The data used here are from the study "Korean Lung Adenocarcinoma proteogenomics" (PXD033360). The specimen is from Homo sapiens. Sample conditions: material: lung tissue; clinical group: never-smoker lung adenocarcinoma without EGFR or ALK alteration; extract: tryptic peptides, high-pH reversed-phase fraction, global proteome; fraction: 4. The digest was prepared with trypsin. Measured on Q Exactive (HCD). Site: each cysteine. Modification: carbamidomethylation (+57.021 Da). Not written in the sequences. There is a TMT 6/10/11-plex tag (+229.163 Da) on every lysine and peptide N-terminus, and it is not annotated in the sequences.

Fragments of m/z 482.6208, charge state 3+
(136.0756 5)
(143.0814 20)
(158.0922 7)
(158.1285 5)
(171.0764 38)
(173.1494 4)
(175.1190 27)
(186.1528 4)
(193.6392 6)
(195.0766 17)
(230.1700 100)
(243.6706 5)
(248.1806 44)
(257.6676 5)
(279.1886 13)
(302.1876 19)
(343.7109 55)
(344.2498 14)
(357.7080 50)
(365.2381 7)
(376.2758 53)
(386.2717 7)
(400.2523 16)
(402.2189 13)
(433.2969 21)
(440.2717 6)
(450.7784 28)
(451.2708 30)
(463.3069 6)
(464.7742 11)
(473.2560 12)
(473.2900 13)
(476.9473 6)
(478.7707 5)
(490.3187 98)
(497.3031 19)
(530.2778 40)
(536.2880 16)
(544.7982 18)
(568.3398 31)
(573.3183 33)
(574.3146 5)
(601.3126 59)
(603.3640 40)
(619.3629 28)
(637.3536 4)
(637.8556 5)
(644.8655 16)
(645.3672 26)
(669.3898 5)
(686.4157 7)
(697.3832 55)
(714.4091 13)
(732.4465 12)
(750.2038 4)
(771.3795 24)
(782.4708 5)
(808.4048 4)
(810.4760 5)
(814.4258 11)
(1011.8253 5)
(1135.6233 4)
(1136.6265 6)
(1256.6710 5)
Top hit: RQAEIENK
Confidence: 0.99
Also possible: none in contention
Modifications: only the fixed ones
Chemical formula: C56[13C]8H110N16[15N]2O19
Theoretical neutral mass: 1444.8404 Da
Explained intensity: 40%
Backbone bonds with an ion: 6 of 7
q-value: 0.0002
Stretches of unproven order: A3-E4
Assigned peaks:
193.64 → b1++
230.17 → whole tag
257.67 → b2++
357.71 → b4++
376.28 → y1
386.27 → b1
473.29 → y2-NH3
476.95 → precursor-NH3+++
478.77 → b6++
490.32 → y2
497.30 → b2-NH3
568.34 → b3-NH3
619.36 → y3
686.42 → a4
697.38 → b4-NH3
714.41 → b4
732.45 → y4